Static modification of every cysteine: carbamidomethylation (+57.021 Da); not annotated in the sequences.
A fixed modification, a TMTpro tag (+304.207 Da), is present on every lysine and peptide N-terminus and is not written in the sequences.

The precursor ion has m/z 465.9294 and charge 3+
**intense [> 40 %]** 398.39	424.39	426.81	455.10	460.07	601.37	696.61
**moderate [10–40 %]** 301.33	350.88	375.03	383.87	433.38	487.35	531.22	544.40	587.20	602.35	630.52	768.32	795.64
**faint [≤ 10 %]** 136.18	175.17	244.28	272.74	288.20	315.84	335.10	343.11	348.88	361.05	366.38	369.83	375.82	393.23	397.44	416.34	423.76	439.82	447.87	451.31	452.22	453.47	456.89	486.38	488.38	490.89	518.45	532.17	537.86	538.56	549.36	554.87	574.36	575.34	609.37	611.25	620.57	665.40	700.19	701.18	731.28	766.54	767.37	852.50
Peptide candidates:
1. IMFVGGPNTR - 0.99
Theoretical neutral mass: 1394.7665 Da
Precursor error: -0.1 ppm
Bond coverage: 6 of 9
From protein: 3-hydroxyanthranilate 3,4-dioxygenase (Haao, Q78JT3)
Organism: Mus musculus
Neutral mass: 1394.766 Da
Peak assignments: 175.17 [y1] | 244.28 [y4^2+] | 272.74 [y5^2+] | 301.33 [y6^2+] | 350.88 [y7^2+] | 398.39 [b4^2+] | 424.39 [y8^2+] | 426.81 [b5^2+] | 455.10 [b6^2+] | 460.07 [prec-H2O^3+] | 487.35 [y4] | 488.38 [y4 M+1] | 544.40 [y5] | 549.36 [b2] | 601.37 [y6] | 602.35 [y6 M+1] | 696.61 [b3] | 795.64 [b4] | 852.50 [b5]

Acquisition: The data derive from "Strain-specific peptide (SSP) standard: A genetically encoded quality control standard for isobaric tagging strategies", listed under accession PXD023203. Sample: Mus musculus. Protease used: trypsin. Fragment spectra were generated by CID and measured on Orbitrap Eclipse. Fragment tolerance: 0.5 m/z.